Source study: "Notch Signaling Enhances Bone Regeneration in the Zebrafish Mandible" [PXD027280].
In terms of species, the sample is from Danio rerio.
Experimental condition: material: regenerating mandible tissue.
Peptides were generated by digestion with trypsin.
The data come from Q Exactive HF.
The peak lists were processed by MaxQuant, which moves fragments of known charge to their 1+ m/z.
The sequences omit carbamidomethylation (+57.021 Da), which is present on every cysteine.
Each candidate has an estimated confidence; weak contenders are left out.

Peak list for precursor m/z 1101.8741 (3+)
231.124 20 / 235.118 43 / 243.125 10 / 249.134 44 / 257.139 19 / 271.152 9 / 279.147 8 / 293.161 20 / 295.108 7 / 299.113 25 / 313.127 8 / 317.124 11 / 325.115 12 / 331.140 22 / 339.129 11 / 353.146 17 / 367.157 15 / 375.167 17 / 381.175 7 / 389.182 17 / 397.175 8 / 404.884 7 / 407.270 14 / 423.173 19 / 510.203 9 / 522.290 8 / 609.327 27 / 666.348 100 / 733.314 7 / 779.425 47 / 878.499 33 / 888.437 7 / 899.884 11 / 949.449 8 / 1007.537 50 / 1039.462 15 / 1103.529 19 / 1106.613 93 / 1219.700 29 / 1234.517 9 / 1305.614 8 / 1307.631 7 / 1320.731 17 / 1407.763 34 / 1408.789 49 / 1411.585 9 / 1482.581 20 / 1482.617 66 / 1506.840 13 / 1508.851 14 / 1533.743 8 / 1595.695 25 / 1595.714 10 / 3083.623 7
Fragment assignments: b2 = 295.108, y3 = 407.270, b3 = 423.173, b4 = 510.203, y4 = 522.290, y5 = 609.327, y6 = 666.348, y7 = 779.425, y8 = 878.499, y9 = 1007.537, b11 = 1039.462, y10 = 1106.613, y11 = 1219.700, y12 = 1320.731, y13 = 1407.763, b14 = 1411.585, b15 = 1482.617, y14 = 1506.840, b16 = 1595.695
Peptide: M(ox)FQSTAGSGGVQEDALMAVSTLVEVLGSDFLK (0.99)
Elemental formula: C143H231N35O50S2
Error: -1.4 ppm
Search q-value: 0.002
Measured neutral mass: 3302.600 Da
Residues whose order the peaks leave open: M1-F2, T5-V11, Q12-D14, M17-A18, F30-K32